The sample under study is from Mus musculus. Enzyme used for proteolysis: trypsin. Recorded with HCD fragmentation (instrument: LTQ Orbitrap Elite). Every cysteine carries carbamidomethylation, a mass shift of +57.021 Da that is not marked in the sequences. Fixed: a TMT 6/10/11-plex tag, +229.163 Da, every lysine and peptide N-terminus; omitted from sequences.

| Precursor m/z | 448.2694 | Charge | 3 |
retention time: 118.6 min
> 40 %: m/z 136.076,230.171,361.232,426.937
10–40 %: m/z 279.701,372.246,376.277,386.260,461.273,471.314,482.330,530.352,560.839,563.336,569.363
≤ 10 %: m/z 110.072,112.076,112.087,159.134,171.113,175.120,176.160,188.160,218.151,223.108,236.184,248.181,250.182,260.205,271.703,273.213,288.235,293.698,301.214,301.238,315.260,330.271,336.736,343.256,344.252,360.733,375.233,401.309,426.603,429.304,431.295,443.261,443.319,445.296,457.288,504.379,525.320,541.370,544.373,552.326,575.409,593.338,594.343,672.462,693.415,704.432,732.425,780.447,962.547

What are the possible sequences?
  IRSYM(ox)AK [95%]

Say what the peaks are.
ion	m/z
cleaved tag	230.171
imm(Y)	136.076
p-CH4SO+++	426.937
y1	376.277
b3-NH3	569.363
y3-CH4SO	530.352
b2-NH3	482.330
b2++	250.182
a1	315.260
b1	343.256
b4-NH3	732.425
b3++	293.698
y5-CH4SO	780.447
y4-CH4SO	693.415
imm(R-NH3)	112.087
y2-H2O	429.304
y3	594.343
b4++	375.233

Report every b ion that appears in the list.
b1, b2, b3 and b4.

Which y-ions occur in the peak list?
y1 and y3.

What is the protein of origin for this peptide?
Large ribosomal subunit protein eL29 (Rpl29, P47915), residues 106 to 112; the same sequence is also encoded elsewhere (other genes: 1).